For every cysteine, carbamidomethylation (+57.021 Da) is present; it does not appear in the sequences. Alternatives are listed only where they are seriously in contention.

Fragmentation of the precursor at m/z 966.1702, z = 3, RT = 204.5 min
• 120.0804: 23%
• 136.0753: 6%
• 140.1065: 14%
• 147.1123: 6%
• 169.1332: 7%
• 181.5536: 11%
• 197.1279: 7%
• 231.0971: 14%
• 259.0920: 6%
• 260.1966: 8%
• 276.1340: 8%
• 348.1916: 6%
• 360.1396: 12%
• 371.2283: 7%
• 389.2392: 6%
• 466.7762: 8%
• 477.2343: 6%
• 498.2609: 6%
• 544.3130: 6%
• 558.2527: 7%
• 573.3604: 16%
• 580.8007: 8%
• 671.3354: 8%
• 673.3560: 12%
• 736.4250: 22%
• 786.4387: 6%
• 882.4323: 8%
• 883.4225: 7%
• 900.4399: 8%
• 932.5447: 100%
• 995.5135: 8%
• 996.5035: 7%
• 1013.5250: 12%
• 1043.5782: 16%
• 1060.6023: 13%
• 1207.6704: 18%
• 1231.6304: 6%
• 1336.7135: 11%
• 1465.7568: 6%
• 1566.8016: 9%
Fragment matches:
147.1123  y1+ +K
260.1966  y2+ +L
389.2392  y3+ +E
573.3604  y4+ +K(+56.03)
736.4250  y5+ +Y
932.5447  y7+ +PV
466.7762  y7++
1060.6023  y8+ +Q
1207.6704  y9+ +F
1336.7135  y10+ +E
1465.7568  y11+ +E
1566.8016  y12+ +T
558.2527  b5+
671.3354  b6+ +I
900.4399  b8+ +QT
1013.5250  b9+ +I
1231.6304  b11+ +FA
371.2283  y3-H2O+
1043.5782  y8-NH3+
882.4323  b8-H2O+
883.4225  b8-NH3+
995.5135  b9-H2O+
996.5035  b9-NH3+
169.1332  int. PV-CO
197.1279  int. PV
231.0971  int. TE
259.0920  int. EE
276.1340  int. FQ
348.1916  int. YK(+56.03)
360.1396  int. TEE
477.2343  int. YK(+56.03)E
544.3130  int. PVYK(+56.03)
673.3560  int. PVYK(+56.03)E
786.4387  int. PVYK(+56.03)EL
120.0804  imm(F)
136.0753  imm(Y)
Candidate sequences:
1. LSENNIQTIFAVTEEFQPVYK(+56.03)ELK [90%]
Modifications: propionylation on K21
Monoisotopic mass: 2895.4906 Da
Protein: Integrin beta-1 (ITGB1, P05556)
Taxon: Homo sapiens
Observed mass: 2895.489 Da
Residues whose order the peaks leave open: L1-N5, Q7-T8, F10-A11, P18-V19

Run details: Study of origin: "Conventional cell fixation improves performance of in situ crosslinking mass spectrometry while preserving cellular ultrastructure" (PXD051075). The study covers Escherichia coli and Homo sapiens. Cleavage enzyme: trypsin. For these measurements the instrument was Orbitrap Eclipse and fragmentation was done by HCD.